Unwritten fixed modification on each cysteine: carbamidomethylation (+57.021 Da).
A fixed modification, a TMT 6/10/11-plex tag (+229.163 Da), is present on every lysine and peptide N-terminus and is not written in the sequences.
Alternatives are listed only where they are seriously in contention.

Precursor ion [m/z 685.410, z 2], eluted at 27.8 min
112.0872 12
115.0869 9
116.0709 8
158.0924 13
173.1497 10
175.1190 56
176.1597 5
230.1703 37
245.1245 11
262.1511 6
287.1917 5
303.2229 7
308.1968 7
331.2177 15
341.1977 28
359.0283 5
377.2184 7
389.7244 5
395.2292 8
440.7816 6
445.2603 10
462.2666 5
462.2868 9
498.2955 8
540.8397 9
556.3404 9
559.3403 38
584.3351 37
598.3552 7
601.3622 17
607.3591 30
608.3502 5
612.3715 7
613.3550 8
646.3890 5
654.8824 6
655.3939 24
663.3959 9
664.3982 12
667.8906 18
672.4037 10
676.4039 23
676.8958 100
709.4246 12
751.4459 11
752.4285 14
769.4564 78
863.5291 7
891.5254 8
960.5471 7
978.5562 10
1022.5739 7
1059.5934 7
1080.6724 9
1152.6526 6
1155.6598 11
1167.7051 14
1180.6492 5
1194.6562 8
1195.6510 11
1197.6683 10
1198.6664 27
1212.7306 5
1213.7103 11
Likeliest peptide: TNRPPLSLSR
Est. probability: 0.99
Chemical formula: C56[13C]4H105N18[15N]O17
Matched intensity: 55%
Residues the ladder does not order: P5-L6
Labelled peaks: {"112.0872": "immonium R-NH3", "158.0924": "y1-NH3", "175.1190": "y1", "230.1703": "cleaved tag", "245.1245": "y2-NH3", "262.1511": "y2", "303.2229": "a1", "308.1968": "int PPL", "331.2177": "b1", "389.7244": "b5-NH3 2+", "395.2292": "int PPLS", "445.2603": "b2", "462.2666": "y4", "498.2955": "b7 2+", "584.3351": "b3-NH3", "598.3552": "b9 2+", "601.3622": "b3", "672.4037": "y6", "676.4039": "precursor-H2O 2+", "676.8958": "precursor-NH3 2+", "751.4459": "y7-H2O", "752.4285": "y7-NH3", "769.4564": "y7", "891.5254": "b6-NH3", "978.5562": "b7-NH3", "1022.5739": "y9-NH3"}

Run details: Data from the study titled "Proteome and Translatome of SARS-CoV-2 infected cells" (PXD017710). The specimen is from Homo sapiens. Sample details: run type: fraction series; material: cells; fraction: 7. Proteolytic enzyme: trypsin. Data were collected with HCD fragmentation on Q Exactive HF.